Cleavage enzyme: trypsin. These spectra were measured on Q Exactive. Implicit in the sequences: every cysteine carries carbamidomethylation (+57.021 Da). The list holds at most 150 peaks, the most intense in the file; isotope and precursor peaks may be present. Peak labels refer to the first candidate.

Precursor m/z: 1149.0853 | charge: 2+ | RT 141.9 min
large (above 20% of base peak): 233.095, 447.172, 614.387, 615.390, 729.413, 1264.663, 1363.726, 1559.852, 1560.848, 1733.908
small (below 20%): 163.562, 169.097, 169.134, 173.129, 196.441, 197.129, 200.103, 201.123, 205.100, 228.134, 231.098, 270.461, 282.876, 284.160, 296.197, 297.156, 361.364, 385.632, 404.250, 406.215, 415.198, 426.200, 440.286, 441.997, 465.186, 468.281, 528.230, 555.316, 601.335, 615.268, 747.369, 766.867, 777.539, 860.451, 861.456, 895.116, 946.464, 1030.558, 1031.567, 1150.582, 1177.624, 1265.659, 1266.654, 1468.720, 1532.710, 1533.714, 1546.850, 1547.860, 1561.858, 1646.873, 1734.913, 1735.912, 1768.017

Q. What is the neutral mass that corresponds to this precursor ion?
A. Computed: 2296.156 Da. Method: (m/z − 1.00728) × 2.

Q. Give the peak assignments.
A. 169.134 -> int PV-CO, 173.129 -> int TV-CO, 197.129 -> int PV, 201.123 -> int TV, 205.100 -> a2, 233.095 -> b2, 284.160 -> int SPV, 296.197 -> int PVV, 404.250 -> y4, 447.172 -> b4-H2O, 465.186 -> b4, 468.281 -> int PITGV, 601.335 -> int PVVSFA, 614.387 -> y6, 615.390 -> y6 isotope, 729.413 -> y7, 860.451 -> y8, 861.456 -> y8 isotope, 1030.558 -> y10, 1177.624 -> y11, 1264.663 -> y12, 1265.659 -> y12 isotope, 1266.654 -> y12 2nd isotope, 1363.726 -> y13, 1559.852 -> y15, 1560.848 -> y15 isotope, 1561.858 -> y15 2nd isotope, 1646.873 -> y16, 1733.908 -> y17, 1734.913 -> y17 isotope, 1735.912 -> y17 2nd isotope

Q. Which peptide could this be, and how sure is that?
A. TMMTVSSPVVSFAVMDPITGVK, 0.99

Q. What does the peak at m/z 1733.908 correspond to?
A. The signal at m/z 1733.908 corresponds to y17, namely the last 17 residues (SSPVVSFAVMDPITGVK), charge 1+.